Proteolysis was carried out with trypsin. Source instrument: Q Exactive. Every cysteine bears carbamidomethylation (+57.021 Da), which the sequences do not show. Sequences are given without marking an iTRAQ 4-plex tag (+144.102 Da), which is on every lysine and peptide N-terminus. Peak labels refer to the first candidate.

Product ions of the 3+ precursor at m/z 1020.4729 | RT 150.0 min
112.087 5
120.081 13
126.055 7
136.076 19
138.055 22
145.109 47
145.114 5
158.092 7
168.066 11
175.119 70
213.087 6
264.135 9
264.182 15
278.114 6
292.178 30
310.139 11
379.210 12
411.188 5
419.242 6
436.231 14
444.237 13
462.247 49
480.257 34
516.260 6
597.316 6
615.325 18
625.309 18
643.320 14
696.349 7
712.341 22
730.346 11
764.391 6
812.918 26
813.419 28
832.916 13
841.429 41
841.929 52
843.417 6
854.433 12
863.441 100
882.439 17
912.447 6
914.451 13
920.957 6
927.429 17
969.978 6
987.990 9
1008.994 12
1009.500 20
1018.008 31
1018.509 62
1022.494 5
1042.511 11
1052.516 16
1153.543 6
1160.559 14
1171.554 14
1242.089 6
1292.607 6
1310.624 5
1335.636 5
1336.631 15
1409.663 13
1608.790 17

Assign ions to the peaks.
175.119: y1+ +R; 419.242: y3+ +ML; 696.349: y5+ +YN; 843.417: y6+ +F; 914.451: y7+ +A; 1042.511: y8+ +Q; 1171.554: y9+ +E; 764.391: y12++ +SLR; 812.918: y13++ +P; 863.441: y14++ +T; 920.957: y15++ +D; 1018.008: y17++ +PP; 292.178: b1+ +F; 379.210: b2+ +S; 480.257: b3+ +T; 643.320: b4+ +Y; 730.346: b5+ +S; 158.092: y1-NH3+; 516.260: y4-NH3+; 1153.543: y9-H2O+; 1310.624: y10-NH3+; 854.433: y14-H2O++; 912.447: y15-NH3++; 1008.994: y17-H2O++; 1009.500: y17-NH3++; 1052.516: y18-H3PO4++; 1335.636: y23-H3PO4++; 462.247: b3-H2O+; 625.309: b4-H2O+; 712.341: b5-H2O+; 927.429: b7-H3PO4+; 264.182: a1+; 615.325: a4+; 213.087: PD internal; 278.114: YN internal; 310.139: PPD internal; 411.188: PPDT internal; 112.087: R-NH3 immonium; 120.081: F immonium; 136.076: Y immonium; 145.109: cleaved tag; 813.419: y13++ isotope; 1018.509: y17++ isotope

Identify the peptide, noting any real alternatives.
FSTYSQS(+79.97)PPDTPSLREQAFYNMLR, probability 99%

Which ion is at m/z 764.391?
Peak m/z 764.391 -> y12++: the last 12 residues (SLREQAFYNMLR), charge 2+.

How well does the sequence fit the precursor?
Calc. m/z 1020.4745, error -1.6 ppm.

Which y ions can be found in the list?
y1, y3, y5, y6, y7, y8, y9, y12, y13, y14, y15 and y17.

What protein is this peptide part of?
Rho family-interacting cell polarization regulator 1 (Ripor1, Q68FE6), residues 341 to 364.